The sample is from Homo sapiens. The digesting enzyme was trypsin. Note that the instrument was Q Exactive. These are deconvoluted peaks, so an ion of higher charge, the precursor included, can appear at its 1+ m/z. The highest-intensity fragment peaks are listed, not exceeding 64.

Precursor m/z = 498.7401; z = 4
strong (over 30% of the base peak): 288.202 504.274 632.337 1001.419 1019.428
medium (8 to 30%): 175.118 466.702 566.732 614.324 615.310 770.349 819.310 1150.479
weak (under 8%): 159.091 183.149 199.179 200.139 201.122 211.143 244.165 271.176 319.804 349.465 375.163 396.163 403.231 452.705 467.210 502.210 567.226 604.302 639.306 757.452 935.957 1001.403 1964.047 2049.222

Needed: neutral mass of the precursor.
A neutral mass of 1990.931 Da follows from (m/z − 1.00728) × 4.

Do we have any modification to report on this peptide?
Modifications to report: none.

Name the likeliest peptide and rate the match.
DNWHEHISMPLQTDLR
Assignment confidence: 99%

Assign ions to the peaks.
159.091 = imm. W, 175.118 = y1, 183.149 = PL-CO internal, 201.122 = IS internal, 211.143 = PL internal, 271.176 = y2-NH3, 288.202 = y2, 403.231 = y3, 466.702 = b7++, 504.274 = y4, 566.732 = b9-H2O++, 567.226 = b9-NH3++, 614.324 = y5-H2O, 615.310 = y5-NH3, 632.337 = y5, 819.310 = b6, 1001.419 = b8-H2O, 1019.428 = b8, 1150.479 = b9

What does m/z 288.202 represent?
Ion: y2. m/z: 288.202. Corresponds to the last 2 residues (LR), charge 1+.

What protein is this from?
Serine/threonine-protein kinase/endoribonuclease IRE2 (ERN2, Q76MJ5), residues 821 to 836.